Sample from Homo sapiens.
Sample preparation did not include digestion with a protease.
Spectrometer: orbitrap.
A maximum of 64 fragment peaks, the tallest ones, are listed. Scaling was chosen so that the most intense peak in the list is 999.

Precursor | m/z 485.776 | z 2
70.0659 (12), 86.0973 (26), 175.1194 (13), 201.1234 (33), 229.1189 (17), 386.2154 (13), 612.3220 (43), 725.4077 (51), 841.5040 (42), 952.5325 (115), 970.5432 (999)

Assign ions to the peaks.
[(70.0659, "P immonium"), (86.0973, "L/I immonium"), (175.1194, "y1"), (201.1234, "a2"), (229.1189, "b2"), (386.2154, "y4"), (612.3220, "y6-NH3"), (725.4077, "y7-NH3"), (841.5040, "y8"), (970.5432, "precursor")]

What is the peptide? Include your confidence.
{"EVISRGGPR": "99%"}

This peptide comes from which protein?
TRIO and F-actin-binding protein (TRIOBP, Q9H2D6), residues 1926 to 1934.